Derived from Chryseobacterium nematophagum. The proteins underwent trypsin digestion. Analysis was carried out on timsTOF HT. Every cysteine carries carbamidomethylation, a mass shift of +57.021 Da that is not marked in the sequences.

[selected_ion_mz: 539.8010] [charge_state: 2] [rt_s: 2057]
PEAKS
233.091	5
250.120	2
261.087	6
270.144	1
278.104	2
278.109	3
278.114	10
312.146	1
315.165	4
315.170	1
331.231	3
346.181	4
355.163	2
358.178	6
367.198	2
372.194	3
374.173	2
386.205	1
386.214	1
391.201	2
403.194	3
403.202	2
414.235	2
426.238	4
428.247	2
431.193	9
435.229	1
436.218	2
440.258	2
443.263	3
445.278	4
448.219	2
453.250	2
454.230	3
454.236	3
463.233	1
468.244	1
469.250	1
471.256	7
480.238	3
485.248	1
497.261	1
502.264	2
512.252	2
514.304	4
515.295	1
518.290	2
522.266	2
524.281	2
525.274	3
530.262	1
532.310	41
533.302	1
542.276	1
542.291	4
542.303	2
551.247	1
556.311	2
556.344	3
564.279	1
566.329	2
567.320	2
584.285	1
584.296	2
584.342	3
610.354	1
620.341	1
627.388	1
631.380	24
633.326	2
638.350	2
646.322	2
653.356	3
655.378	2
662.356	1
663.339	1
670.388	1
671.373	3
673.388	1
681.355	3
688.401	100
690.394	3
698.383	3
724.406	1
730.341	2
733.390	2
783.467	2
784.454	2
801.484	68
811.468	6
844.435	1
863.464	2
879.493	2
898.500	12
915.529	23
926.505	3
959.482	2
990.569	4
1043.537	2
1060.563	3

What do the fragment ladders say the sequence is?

The precursor appears at m/z 539.8010 with charge 2+; its neutral mass is 1077.587 Da.

y series from the C-terminal end, starting value H2O + H+ (19.018):
y 331.231: +312.213 = possibly R + R
y 445.278: +114.047 = N
y 532.310: +87.032 = S
y 631.380: +99.070 = V
y 688.401: +57.021 = G
y 801.484: +113.083 = L/I
y 915.529: +114.045 = N
MH+ exceeds the last y ion by 163.07, corresponding to Y

b ladder, read from the N-terminal end, beginning with a proton (1.007):
b2 278.114: +277.107 = a gap consistent with N + Y
b3 391.201: +113.087 = L/I
b4 448.219: +57.018 = G

That gives YNLGVSN[312.213]; these steps do not settle the rest. I and L are not distinguished.

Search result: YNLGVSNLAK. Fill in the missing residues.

312.213 Da is LAK, whose residues add up to 312.216.
Total: 1077.582 Da calculated, 1077.587 Da from the precursor.

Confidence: confident, 99%
Annotated peaks: {"250.12": "a2", "261.09": "b2-NH3", "278.11": "b2", "315.17": "SNL internal", "331.23": "y3", "374.17": "b3-NH3", "386.21": "SNLA internal", "391.20": "b3", "414.24": "VSNL internal", "428.25": "y4-NH3", "431.19": "b4-NH3", "445.28": "y4", "448.22": "b4", "514.30": "y5-H2O", "530.26": "b5-NH3", "532.31": "y5", "631.38": "y6", "670.39": "y7-H2O", "671.37": "y7-NH3", "688.40": "y7", "783.47": "y8-H2O", "784.45": "y8-NH3", "801.48": "y8", "898.50": "y9-NH3", "915.53": "y9"}